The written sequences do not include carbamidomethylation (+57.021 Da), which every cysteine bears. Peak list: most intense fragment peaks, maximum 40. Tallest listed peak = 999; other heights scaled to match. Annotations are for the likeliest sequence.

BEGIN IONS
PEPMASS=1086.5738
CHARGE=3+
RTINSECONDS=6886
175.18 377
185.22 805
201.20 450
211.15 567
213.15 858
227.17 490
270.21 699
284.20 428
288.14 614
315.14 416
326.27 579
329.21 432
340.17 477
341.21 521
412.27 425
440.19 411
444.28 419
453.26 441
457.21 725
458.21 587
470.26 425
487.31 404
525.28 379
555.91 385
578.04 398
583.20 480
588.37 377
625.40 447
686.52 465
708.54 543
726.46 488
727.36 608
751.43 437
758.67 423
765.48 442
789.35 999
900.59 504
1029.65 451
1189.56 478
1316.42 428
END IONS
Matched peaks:
175.18 y1
185.22 a2
213.15 b2
270.21 y2-18
288.14 y2
326.27 b3
341.21 y3-18
686.52 y6
765.48 b14^2+
900.59 y8
1029.65 y9 or b9
1189.56 b10
Peptide candidates:
#1 IVILPHQDLCPDGAVLEAETGETILDVALR	highly likely, 90%
Precursor error: -0.5 ppm; Bonds covered: 8 of 29; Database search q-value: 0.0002; Neutral mass: 3256.700 Da

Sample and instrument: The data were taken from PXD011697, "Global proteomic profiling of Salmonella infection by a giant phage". The sample: organism: Salmonella enterica serovar Typhimurium; material: cells; medium: M9CA medium with glucose. The peptides come from proteins digested with trypsin. Spectra from Orbitrap Fusion Lumos. The fragment scans are low resolution (about ±0.5 m/z).